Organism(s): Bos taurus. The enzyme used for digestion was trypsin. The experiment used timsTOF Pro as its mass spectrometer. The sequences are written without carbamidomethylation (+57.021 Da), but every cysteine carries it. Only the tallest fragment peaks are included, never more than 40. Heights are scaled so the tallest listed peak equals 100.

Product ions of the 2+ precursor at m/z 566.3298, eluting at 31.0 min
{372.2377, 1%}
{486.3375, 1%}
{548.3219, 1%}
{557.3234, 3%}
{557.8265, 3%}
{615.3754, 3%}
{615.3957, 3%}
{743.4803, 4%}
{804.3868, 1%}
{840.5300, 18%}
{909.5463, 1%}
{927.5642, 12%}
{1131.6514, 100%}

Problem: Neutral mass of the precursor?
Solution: Neutral mass: 1130.645 Da; formula: (m/z − 1.00728) × 2.

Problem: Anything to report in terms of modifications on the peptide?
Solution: No.

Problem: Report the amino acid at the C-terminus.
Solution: Arginine, i.e. R.

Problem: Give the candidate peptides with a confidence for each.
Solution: GFSPKEVLVR
Certainty: 0.99
Other candidates: n/a

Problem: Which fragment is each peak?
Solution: 1131.6514 precursor | 840.5300 y7 | 927.5642 y8 | 743.4803 y6 | 615.3754 y5 | 557.8265 precursor-NH3++ | 557.3234 precursor-H2O++ | 486.3375 y4 | 909.5463 y8-H2O | 372.2377 y6++

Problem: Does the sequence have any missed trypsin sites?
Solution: 1, after K5.